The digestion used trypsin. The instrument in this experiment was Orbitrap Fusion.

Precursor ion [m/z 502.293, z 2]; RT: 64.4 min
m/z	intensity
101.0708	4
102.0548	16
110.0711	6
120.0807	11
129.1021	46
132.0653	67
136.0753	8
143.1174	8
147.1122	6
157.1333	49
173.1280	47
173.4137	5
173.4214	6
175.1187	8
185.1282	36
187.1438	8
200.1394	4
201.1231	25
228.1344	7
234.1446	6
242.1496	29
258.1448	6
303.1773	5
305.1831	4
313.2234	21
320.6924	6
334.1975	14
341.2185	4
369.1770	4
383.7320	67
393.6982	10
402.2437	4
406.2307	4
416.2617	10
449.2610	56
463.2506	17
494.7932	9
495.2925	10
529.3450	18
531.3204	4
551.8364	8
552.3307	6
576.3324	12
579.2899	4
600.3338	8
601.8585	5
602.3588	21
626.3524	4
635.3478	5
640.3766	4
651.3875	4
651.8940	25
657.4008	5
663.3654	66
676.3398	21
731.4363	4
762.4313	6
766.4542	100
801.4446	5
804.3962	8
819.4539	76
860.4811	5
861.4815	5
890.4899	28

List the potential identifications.
  LAGVSLGTASK, probability 0.99

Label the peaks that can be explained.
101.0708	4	?
102.0548	16	?
110.0711	6	?
120.0807	11	?
129.1021	46	y1-H2O
132.0653	67	?
136.0753	8	?
143.1174	8	?
147.1122	6	y1
157.1333	49	a2
173.1280	47	?
173.4137	5	?
173.4214	6	?
175.1187	8	?
185.1282	36	b2
187.1438	8	?
200.1394	4	?
201.1231	25	?
228.1344	7	int(AGV)
234.1446	6	y2
242.1496	29	b3
258.1448	6	int(SLG)
303.1773	5	?
305.1831	4	y3
313.2234	21	a4
320.6924	6	?
334.1975	14	?
341.2185	4	b4
369.1770	4	?
383.7320	67	?
393.6982	10	?
402.2437	4	?
406.2307	4	y4
416.2617	10	?
449.2610	56	?
463.2506	17	y5
494.7932	9	?
495.2925	10	?
529.3450	18	?
531.3204	4	?
551.8364	8	?
552.3307	6	?
576.3324	12	y6
579.2899	4	?
600.3338	8	?
601.8585	5	?
602.3588	21	?
626.3524	4	?
635.3478	5	?
640.3766	4	?
651.3875	4	?
651.8940	25	?
657.4008	5	?
663.3654	66	y7
676.3398	21	?
731.4363	4	?
762.4313	6	y8
766.4542	100	?
801.4446	5	y9-H2O
804.3962	8	?
819.4539	76	y9
860.4811	5	?
861.4815	5	?
890.4899	28	y10